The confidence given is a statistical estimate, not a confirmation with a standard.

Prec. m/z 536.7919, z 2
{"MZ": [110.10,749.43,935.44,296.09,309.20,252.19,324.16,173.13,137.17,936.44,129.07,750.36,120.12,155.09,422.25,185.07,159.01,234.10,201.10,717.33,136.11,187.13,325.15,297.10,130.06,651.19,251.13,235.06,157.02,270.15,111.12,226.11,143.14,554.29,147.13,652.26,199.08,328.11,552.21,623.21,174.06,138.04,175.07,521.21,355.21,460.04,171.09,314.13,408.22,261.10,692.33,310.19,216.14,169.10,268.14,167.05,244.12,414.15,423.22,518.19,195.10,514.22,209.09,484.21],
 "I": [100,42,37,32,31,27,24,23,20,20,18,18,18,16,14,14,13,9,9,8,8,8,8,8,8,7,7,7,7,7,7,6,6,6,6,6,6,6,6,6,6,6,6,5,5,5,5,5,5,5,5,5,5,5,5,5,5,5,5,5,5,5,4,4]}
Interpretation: HWGGNVLGPK[Label:13C(6)15N(2)]
Chance of being right: 0.99
Mass error: -1.2 ppm; Matched intensity: 44%; Bonds covered: 8 of 9; Protein: Large ribosomal subunit protein eL8 (RPL7A, P62424); Protein positions: 236-245; Species: Homo sapiens; Precursor neutral mass: 1071.569 Da; Stretches of unproven order: G4-N5
Assignments:
y1 155.09
y2 252.19
y3 309.20
y4 422.25
y7 692.33
y8 749.43
y9 935.44
b2 324.16
b5 552.21
b6 651.19
y1-H2O 137.17
y2-H2O 234.10
a2 296.09
imm. W 159.01
y4 isotope 423.22
y8 isotope 750.36
y9 isotope 936.44

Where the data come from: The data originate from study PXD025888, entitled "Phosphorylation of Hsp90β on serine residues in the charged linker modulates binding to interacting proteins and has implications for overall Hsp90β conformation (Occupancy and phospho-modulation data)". Organism(s): Homo sapiens. Measurements were performed with Orbitrap Fusion as the instrument. Fragments were measured at unit resolution, so match them within 0.5 m/z.